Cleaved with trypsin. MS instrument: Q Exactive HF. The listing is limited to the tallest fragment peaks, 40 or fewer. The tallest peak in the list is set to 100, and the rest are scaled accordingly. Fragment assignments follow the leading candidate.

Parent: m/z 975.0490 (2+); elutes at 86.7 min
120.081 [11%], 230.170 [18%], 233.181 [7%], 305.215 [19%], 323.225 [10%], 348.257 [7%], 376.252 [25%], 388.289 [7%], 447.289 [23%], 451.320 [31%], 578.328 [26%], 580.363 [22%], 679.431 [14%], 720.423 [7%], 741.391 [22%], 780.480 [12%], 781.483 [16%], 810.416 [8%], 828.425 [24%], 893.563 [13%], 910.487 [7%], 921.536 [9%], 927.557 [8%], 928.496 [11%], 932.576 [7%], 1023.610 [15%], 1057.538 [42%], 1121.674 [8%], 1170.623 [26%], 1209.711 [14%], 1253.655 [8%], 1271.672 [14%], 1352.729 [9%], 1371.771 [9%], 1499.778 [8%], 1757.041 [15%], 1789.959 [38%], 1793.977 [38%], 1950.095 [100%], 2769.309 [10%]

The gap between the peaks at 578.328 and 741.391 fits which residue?
Observed 163.063, residue mass 163.063, matched to tyrosine (Y).

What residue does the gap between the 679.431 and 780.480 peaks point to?
Observed difference: 101.049. Matching residue: threonine (T). Residue mass: 101.048.

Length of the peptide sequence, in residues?
Residue count: 12.

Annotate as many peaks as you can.
m/z 305.215: tag ion
m/z 348.257: a1
m/z 376.252: b1
m/z 447.289: b2
m/z 451.320: y1
m/z 578.328: b3
m/z 580.363: y2
m/z 679.431: y3
m/z 741.391: b4
m/z 780.480: y4
m/z 810.416: b5-H2O
m/z 828.425: b5
m/z 893.563: y5
m/z 1121.674: y7
m/z 1371.771: y9

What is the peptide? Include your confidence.
(+304.21)-AAMYSVEITVEK(+304.21) - almost certain

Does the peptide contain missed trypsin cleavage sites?
Zero.

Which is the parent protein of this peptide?
Paralemmin-1 (Palm, Q920Q0), residues 166 to 177.